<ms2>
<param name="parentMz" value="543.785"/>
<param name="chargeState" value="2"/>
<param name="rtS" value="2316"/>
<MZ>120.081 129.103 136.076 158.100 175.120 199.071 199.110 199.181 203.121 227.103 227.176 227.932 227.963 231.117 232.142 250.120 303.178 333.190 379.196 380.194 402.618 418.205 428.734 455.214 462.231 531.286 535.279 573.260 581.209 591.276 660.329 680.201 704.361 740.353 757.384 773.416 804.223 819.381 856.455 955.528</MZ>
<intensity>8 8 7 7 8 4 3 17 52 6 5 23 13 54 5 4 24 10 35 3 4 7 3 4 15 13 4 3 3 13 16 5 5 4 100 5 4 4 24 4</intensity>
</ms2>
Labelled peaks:
mz,ion
175.120,y1 +R
303.178,y3 +GA
418.205,y4 +D
531.286,y5 +L
660.329,y6 +E
757.384,y7 +P
379.196,y7^2+
856.455,y8 +V
428.734,y8^2+
955.528,y9 +V
231.117,b2 +MV
740.353,y7-NH3
203.121,a2
199.110,int. PE-CO
227.103,int. PE
455.214,int. PELD
Leading candidate: MVVPELDGAR [confident, 99%]
Formula: C46H79N13O15S
Share of listed intensity explained: 67%
Backbone bonds with an ion: 8 of 9
Observed mass: 1085.555 Da

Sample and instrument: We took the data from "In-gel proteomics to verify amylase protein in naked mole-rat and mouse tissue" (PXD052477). The study's record names Mus musculus and Heterocephalus glaber. Experimental condition: extract: in-gel tryptic digest. Proteolytic enzyme: trypsin. MS instrument: Orbitrap Exploris 480 | fragmentation: HCD.